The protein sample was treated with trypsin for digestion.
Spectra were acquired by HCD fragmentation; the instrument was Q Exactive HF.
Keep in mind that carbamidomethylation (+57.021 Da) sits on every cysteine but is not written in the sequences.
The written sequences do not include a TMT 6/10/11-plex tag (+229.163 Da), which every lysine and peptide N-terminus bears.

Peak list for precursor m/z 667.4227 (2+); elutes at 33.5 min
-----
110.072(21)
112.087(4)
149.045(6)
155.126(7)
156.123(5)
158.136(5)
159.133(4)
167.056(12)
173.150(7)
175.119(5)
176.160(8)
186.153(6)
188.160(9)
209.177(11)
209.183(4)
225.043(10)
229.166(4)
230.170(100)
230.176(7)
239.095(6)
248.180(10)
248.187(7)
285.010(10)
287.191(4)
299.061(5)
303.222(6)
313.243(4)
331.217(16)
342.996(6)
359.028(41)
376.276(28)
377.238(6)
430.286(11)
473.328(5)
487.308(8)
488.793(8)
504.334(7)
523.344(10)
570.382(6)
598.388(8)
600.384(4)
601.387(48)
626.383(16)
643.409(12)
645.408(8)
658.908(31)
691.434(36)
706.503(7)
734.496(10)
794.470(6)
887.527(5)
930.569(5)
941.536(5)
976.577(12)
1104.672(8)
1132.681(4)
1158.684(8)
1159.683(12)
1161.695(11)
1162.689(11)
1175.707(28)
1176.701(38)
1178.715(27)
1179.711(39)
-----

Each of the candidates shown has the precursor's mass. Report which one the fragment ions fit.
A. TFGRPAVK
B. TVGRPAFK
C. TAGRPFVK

Answer: B, TVGRPAFK.

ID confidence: 99%
Peaks accounted for:
mz,ion
112.087,imm R-NH3
230.170,cleaved tag
303.222,a1+
331.217,b1+
376.276,y1+
430.286,b2+
487.308,b3+
523.344,y2+
626.383,b4-NH3+
643.409,b4+
658.908,parent-NH3++
691.434,y4+
794.470,b6-NH3+
887.527,y6-NH3+
941.536,b7-NH3+